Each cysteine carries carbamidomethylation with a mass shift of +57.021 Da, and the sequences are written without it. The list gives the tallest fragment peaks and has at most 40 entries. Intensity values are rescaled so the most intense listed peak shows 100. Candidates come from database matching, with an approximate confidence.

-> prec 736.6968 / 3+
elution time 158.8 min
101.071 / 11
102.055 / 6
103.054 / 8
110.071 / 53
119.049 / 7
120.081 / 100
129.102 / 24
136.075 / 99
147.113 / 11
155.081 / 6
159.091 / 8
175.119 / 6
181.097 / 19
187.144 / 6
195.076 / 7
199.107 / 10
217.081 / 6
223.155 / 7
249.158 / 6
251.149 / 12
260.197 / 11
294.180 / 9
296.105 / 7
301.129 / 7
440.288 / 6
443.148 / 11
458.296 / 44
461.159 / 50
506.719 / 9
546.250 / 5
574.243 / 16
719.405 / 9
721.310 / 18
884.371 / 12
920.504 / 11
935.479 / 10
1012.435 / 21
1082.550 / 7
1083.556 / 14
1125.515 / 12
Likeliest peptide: CYHIFYQLYSDFIPTLK - more likely than not; or CYHIFYQIFSEFNPTLK with an M+1 precursor - less likely
The evidence is split between these peptides.
Precursor neutral mass: 2207.069 Da
Interpreted peaks for the leading candidate: y1 at 147.113 | y2 at 260.197 | y4 at 458.296 | y8 at 920.504 | b3 at 461.159 | b4 at 574.243 | b5 at 721.310 | b6 at 884.371 | b7 at 1012.435 | b7(2+) at 506.719 | b8 at 1125.515 | y1-18 at 129.102 | y4-18 at 440.288 | b3-18 at 443.148 | a2 at 296.105 | a4 at 546.250 | internal PT-18 at 181.097 | internal PT at 199.107 | internal HI-28 at 223.155 | internal HI at 251.149 | internal YH at 301.129 | immonium Q at 101.071 | immonium H at 110.071 | immonium F at 120.081 | immonium Y at 136.075

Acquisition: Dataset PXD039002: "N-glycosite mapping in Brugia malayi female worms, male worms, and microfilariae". Sample: Brugia malayi. Experimental condition: material: microfilariae; time: microfilariae; treatment: PNGase F deglycosylation in 18O water; extract: total tryptic peptides (no enrichment). Protein cleavage by trypsin. The instrument was Q Exactive, and the fragmentation method was HCD.